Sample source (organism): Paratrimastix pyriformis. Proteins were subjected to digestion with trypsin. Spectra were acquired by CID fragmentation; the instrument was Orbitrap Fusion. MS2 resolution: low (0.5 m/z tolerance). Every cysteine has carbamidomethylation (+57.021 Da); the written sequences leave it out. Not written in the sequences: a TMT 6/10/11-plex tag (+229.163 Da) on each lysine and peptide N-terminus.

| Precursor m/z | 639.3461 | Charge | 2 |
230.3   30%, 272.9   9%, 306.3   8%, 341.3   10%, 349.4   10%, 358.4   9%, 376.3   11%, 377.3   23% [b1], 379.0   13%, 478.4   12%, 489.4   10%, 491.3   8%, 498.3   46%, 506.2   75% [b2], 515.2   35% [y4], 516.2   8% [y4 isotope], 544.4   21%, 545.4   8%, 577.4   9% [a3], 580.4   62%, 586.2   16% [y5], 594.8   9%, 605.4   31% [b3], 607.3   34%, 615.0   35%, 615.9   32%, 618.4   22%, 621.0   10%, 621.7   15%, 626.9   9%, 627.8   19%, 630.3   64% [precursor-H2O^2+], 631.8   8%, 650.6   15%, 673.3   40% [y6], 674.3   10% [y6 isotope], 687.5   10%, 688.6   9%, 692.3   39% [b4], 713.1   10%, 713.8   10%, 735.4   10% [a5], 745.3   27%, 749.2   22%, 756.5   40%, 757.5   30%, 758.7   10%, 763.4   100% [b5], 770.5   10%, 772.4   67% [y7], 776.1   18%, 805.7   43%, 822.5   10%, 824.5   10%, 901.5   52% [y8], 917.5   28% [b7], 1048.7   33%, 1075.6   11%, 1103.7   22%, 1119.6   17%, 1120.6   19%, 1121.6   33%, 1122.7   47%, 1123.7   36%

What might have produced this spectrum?
- FEVSAPGWR [near certain, 99%]

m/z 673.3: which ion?
The peak at m/z 673.3 comes from y6, that is, the last 6 residues (SAPGWR), charge 1+.

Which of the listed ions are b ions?
b1, b2, b3, b4, b5 and b7.